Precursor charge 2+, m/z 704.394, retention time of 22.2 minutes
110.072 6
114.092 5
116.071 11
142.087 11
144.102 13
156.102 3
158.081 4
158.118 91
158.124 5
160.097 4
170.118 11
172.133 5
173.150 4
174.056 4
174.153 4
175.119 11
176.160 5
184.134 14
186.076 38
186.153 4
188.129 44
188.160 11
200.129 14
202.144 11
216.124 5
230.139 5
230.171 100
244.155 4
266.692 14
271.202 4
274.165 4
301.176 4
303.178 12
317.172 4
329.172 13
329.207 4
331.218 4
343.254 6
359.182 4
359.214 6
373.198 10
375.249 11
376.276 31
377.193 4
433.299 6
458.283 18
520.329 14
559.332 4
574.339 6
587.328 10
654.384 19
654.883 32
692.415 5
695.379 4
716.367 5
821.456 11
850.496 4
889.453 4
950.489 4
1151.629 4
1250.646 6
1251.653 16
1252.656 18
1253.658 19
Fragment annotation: 376.276 [y1+ +K(tmt)]; 433.299 [y2+ +G]; 520.329 [y3+ +S]; 692.415 [y5+ +AT]; 821.456 [y6+ +E]; 950.489 [y7+ +E]; 458.283 [b1+ +(tmt)-K(succ)]; 587.328 [b2+ +E]; 716.367 [b3+ +E]; 559.332 [a2+]; 695.379 [parent-H2O++]; 230.171 [tag ion]
Peptide: (tmt)-K(succ)EEATSGK(tmt) (40%)
Observed mass: 1406.773 Da

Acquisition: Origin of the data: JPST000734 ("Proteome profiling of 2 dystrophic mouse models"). organism=Mus musculus. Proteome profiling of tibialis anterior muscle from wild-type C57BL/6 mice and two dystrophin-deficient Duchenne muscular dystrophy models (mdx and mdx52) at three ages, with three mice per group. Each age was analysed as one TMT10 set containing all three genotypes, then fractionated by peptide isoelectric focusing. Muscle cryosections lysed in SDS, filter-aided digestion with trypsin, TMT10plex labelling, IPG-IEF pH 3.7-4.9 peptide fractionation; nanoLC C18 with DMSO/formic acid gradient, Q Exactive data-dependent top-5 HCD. For digestion, trypsin was used. Instrument = Q Exactive; fragmentation = HCD.